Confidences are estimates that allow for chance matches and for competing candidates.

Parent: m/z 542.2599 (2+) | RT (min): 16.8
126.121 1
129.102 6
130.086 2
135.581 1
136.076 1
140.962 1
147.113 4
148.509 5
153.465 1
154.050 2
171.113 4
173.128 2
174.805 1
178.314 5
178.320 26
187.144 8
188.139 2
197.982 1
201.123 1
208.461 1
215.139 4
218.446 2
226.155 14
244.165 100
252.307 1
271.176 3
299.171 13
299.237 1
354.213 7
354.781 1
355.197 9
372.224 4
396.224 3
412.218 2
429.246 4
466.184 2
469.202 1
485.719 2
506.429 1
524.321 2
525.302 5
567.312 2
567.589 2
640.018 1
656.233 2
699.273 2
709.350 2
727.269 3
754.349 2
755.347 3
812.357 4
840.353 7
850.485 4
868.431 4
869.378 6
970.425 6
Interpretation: ITC[Carbamidomethyl]SGDALPK with a sodium ion in place of a proton (+21.982 Da); the site is not settled
Assignment confidence: strong, 90%
Measured neutral mass: 1082.505 Da
Peak labels:
126.121 1 n/a
129.102 6 y1-H2O+
130.086 2 y1-NH3+
135.581 1 n/a
136.076 1 n/a
140.962 1 n/a
147.113 4 y1+
148.509 5 n/a
153.465 1 n/a
154.050 2 n/a
171.113 4 n/a
173.128 2 n/a
174.805 1 n/a
178.314 5 n/a
178.320 26 n/a
187.144 8 a2+
188.139 2 n/a
197.982 1 n/a
201.123 1 n/a
208.461 1 n/a
215.139 4 b2+
218.446 2 n/a
226.155 14 y2-H2O+
244.165 100 y2+
252.307 1 n/a
271.176 3 n/a
299.171 13 n/a
299.237 1 n/a
354.213 7 n/a
354.781 1 n/a
355.197 9 n/a
372.224 4 n/a
396.224 3 n/a
412.218 2 n/a
429.246 4 n/a
466.184 2 n/a
469.202 1 n/a
485.719 2 y9++
506.429 1 n/a
524.321 2 n/a
525.302 5 n/a
567.312 2 n/a
567.589 2 n/a
640.018 1 n/a
656.233 2 b6+
699.273 2 a7+
709.350 2 y7+
727.269 3 b7+
754.349 2 n/a
755.347 3 n/a
812.357 4 a8+
840.353 7 b8+
850.485 4 n/a
868.431 4 n/a
869.378 6 y8+
970.425 6 y9+

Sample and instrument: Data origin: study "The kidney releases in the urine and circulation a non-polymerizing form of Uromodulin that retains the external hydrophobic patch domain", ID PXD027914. This sample is of Homo sapiens origin. The sample: method: Orbitrap Fusion Lumos, trypsin digest, EThcD. The enzyme used for digestion was trypsin. Note that fragmentation was by HCD.